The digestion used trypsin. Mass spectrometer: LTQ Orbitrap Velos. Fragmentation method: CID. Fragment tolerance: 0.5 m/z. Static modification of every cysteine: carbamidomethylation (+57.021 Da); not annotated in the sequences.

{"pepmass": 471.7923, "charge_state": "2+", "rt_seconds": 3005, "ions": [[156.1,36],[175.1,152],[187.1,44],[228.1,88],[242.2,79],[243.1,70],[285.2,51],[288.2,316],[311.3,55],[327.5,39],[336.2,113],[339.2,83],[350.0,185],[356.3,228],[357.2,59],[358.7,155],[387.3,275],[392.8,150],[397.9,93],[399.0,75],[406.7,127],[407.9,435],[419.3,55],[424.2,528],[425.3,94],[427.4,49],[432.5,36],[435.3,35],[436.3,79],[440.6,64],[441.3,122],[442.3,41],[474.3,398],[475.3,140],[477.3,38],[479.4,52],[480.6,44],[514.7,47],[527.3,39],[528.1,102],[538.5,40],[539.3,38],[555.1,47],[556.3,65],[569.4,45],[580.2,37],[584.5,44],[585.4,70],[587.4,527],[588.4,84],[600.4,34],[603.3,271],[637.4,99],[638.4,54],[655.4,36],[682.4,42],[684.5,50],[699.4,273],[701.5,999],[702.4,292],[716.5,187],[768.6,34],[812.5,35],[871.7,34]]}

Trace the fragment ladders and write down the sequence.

Neutral mass 941.570 Da (precursor m/z 471.7923, 2+).

Here is the y series, read from the C-terminus and starting from water plus a proton (19.018):
y1 175.1: +156.1 = R
y2 288.2: +113.1 = L/I
y3 387.3: +99.1 = V
y4 474.3: +87.0 = S
y5 587.4: +113.1 = L/I
y6 701.5: +114.1 = N
y8 871.7: +170.2 = a gap consistent with A + V, or G + L/I
Step from the last y ion to MH+: 70.9 = A

b series (read from the N-terminus; start 1.007, a proton):
b? 242.2: +241.2 = a gap consistent with K/Q + L/I
b? 356.3: +114.1 = N
b? 556.3: +200.0 = a gap consistent with A + E, or L/I + S, or T + V
b? 655.4: +99.1 = V
b? 768.6: +113.2 = L/I
From the end of the b ladder to the whole peptide (MH+, less water): 156.0 = R

Combined: A[170.2]NLSVLR. These steps give only the mass of each gap. L = Leu or Ile.

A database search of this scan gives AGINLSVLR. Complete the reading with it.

- GI: calculated 170.106, observed 170.2
Total: 941.566 Da calculated, 941.570 Da from the precursor.

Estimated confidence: very strong
Fragment matches: 175.1 (y1) | 242.2 (b3) | 288.2 (y2) | 339.2 (b4-NH3) | 356.3 (b4) | 357.2 (b4 isotope) | 387.3 (y3) | 407.9 (y7²⁺) | 436.3 (y8²⁺) | 474.3 (y4) | 475.3 (y4 isotope) | 556.3 (b6) | 569.4 (y5-H2O) | 587.4 (y5) | 588.4 (y5 isotope) | 637.4 (b7-H2O) | 655.4 (b7) | 684.5 (y6-NH3) | 701.5 (y6) | 702.4 (y6 isotope) | 768.6 (b8) | 871.7 (y8)